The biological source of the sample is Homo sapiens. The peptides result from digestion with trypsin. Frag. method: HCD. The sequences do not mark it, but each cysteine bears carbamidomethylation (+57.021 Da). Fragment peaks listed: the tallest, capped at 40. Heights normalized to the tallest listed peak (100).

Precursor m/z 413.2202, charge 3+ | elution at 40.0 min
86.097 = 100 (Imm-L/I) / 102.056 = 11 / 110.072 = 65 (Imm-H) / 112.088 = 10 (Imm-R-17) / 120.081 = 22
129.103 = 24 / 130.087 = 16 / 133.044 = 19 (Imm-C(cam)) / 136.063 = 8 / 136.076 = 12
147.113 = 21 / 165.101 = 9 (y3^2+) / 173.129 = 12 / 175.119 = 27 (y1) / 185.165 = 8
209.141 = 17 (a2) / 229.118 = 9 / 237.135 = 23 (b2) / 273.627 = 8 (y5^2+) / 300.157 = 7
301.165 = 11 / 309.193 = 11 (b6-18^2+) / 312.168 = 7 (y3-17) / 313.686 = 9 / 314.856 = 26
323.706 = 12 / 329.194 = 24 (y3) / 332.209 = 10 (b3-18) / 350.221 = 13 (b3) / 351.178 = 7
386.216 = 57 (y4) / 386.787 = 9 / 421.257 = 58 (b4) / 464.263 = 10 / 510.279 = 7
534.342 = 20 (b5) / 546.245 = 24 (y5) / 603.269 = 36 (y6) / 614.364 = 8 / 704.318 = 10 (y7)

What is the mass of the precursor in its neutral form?
It comes to 1236.639 Da, via (m/z − 1.00728) × 3.

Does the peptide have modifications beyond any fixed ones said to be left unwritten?
No, nothing to report.

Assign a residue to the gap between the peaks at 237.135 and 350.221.
The match is leucine or isoleucine (L/I): gap 113.086, residue mass 113.084.

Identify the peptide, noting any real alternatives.
HVLALTGCGPGR
Probability correct: 0.99

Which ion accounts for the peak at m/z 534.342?
At m/z 534.342: b5, corresponding to the first 5 residues (HVLAL), charge 1+.

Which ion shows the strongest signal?
For m/z 86.097, the assignment is Imm-L/I: the immonium ion of leucine or isoleucine.

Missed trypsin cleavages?
Zero.